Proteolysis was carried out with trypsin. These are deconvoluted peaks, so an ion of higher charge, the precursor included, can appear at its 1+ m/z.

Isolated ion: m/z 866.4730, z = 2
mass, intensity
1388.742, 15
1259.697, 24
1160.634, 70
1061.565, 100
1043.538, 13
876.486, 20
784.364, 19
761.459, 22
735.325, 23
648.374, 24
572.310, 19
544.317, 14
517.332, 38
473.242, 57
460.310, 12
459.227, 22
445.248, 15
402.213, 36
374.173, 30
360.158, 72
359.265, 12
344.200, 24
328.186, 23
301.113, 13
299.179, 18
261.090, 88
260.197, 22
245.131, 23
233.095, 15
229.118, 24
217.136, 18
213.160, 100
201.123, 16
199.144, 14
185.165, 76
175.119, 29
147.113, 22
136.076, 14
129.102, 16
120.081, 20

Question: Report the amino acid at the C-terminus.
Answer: K, that is, lysine.

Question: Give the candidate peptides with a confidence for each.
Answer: VLMEVVGQDLMGTVLK, almost certain, 99%

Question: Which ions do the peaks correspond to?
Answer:
  147.113 y1+
  260.197 y2+
  359.265 y3+
  460.310 y4+
  517.332 y5+
  648.374 y6+
  761.459 y7+
  876.486 y8+
  1061.565 y10+
  1160.634 y11+
  1259.697 y12+
  1388.742 y13+
  213.160 b2+
  344.200 b3+
  473.242 b4+
  572.310 b5+
  129.102 y1-H2O+
  185.165 a2+
  445.248 a4+
  544.317 a5+
  199.144 int(VV)
  201.123 int(TV)
  217.136 int(LM-CO)
  229.118 int(EV)
  233.095 int(ME-CO)
  245.131 int(LM)
  261.090 int(ME)
  301.113 int(GQD)
  328.186 int(EVV)
  360.158 int(MEV)
  374.173 int(LME)
  459.227 int(MEVV)

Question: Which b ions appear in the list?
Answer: b2, b3, b4 and b5.

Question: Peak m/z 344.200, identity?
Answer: The peak at m/z 344.200 is b3+: the first 3 residues (VLM), charge 1+.

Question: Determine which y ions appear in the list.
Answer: y1, y2, y3, y4, y5, y6, y7, y8, y10, y11, y12 and y13.

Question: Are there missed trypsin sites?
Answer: No site was missed.